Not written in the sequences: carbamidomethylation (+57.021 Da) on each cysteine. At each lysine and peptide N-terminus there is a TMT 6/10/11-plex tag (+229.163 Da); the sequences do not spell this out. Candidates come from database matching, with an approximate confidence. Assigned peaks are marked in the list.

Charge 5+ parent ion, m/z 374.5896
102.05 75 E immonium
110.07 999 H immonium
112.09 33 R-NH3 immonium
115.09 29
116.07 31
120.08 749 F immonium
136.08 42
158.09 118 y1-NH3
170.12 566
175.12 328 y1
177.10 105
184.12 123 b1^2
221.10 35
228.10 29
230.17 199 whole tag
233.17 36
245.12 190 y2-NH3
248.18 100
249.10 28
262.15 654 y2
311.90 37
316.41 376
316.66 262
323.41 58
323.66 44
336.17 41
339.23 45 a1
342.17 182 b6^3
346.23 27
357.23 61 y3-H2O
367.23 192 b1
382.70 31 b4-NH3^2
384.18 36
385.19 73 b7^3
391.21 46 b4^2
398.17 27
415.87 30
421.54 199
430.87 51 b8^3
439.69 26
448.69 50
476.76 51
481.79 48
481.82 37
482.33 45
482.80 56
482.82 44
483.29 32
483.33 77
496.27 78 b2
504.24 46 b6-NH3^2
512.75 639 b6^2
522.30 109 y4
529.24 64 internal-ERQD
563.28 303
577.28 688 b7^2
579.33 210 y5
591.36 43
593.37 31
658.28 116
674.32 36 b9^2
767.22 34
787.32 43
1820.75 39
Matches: {"HEERQDEHGFISR": "99%"}
Chemical formula: C76[13C]4H122N25[15N]O26; Calculated mass: 1867.9128 Da; Error: -0.6 ppm; Backbone bonds with an ion: 9 of 12; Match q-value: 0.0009; Species: Mus musculus; Residues the ladder does not order: E3-R4, Q5-D6, F10-I11

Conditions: The sample originates from Mus musculus. The sample: strain: C57BL/6 background; material: tibialis anterior muscle; health: mixed: healthy and Duchenne muscular dystrophy models; time: 16 weeks of age; multiplexed genotypes: wild type, mdx, mdx52 (3 mice each). Enzymatic digestion was performed using trypsin. The instrument in this experiment was Q Exactive; ions were fragmented by HCD.